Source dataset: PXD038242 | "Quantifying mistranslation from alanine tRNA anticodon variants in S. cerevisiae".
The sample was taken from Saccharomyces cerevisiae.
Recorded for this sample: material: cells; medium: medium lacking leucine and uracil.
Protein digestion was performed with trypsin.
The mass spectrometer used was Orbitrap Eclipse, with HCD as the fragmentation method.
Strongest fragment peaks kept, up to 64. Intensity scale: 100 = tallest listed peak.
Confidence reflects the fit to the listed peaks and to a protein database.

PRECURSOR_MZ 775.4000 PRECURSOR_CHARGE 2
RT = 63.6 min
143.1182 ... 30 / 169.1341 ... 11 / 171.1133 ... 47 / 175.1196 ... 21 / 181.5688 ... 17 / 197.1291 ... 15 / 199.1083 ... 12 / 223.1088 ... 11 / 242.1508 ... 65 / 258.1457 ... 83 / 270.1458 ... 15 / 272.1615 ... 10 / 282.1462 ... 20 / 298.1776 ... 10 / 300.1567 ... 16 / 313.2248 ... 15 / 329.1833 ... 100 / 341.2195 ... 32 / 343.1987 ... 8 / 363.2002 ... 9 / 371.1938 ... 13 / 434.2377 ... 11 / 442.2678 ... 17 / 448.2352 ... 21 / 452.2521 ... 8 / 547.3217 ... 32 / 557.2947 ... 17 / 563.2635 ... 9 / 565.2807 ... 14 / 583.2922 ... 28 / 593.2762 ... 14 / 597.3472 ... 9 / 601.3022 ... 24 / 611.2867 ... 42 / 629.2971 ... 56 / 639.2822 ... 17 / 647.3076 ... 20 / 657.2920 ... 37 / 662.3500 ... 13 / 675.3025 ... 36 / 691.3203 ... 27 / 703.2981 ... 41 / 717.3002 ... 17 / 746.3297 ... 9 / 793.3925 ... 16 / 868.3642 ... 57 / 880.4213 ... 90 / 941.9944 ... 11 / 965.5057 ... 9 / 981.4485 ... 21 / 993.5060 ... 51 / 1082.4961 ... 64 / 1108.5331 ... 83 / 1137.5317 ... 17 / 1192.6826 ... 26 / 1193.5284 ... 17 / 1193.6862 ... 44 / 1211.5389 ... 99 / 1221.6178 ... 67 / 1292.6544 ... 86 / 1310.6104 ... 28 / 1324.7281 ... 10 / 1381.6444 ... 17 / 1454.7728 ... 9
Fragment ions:
175.1196 y1
363.2002 y3
434.2377 y4
547.3217 y5
662.3500 y6
793.3925 y7
880.4213 y8
993.5060 y9
1108.5331 y10
1221.6178 y11
1292.6544 y12
258.1457 b2
329.1833 b3
442.2678 b4
557.2947 b5
300.1567 int ALD
143.1182 imm(K(ac))
Candidate sequences:
1. SK[Acetyl]ALDISMDLATSR [near certain, 98%]
Modified residues: acetylation on K2; Theoretical neutral mass: 1548.7818 Da; Intensity explained: 39%; Bond coverage: 11 of 13; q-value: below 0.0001; Protein match: Coatomer subunit beta (SEC26, P41810); Protein positions: 339-352; Stretches of unproven order: S1-K2, T12-S13